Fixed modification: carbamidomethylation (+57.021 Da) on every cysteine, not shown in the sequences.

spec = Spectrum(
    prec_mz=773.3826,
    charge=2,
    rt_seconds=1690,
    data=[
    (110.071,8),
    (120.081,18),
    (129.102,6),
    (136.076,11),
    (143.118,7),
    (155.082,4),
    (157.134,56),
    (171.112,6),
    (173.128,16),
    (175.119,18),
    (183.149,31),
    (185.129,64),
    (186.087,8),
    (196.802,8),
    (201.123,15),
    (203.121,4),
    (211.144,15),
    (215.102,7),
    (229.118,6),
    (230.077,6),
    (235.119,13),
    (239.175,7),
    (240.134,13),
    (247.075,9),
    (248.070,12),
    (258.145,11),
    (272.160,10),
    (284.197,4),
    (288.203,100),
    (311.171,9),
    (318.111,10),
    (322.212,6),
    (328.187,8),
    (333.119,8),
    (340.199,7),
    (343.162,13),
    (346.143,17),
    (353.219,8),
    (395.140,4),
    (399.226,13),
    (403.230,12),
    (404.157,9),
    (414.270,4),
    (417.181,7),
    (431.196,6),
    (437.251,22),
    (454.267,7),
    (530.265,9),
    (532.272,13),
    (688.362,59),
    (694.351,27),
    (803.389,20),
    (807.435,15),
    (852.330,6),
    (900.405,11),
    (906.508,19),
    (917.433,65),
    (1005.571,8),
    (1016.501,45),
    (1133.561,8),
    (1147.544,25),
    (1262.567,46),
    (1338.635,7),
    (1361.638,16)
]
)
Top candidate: ALVDMVNDGVEDLR
ID confidence: firm, 99%
Other contenders: none
Calculated mass: 1544.7505 Da | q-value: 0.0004 | Residues whose order the peaks leave open: A1-L2, G9-V10
Peak labels: a2 = 157.134; y1 = 175.119; b2 = 185.129; internal VE-CO = 201.123; internal VD = 215.102; internal VE = 229.118; internal ND = 230.077; internal DM = 247.075; b3 = 284.197; y2 = 288.203; internal LVD = 328.187; internal VDM = 346.143; b4 = 399.226; y3 = 403.230; b5 = 530.265; y4 = 532.272; y6 = 688.362; y7 = 803.389; y8-NH3 = 900.405; y8 = 917.433; y9 = 1016.501; y10 = 1147.544; y11 = 1262.567; y12 = 1361.638

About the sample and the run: The sample was sourced from Homo sapiens. Conditions of this sample: material: sputum. The protein sample was treated with trypsin for digestion. These spectra were measured on Q Exactive HF.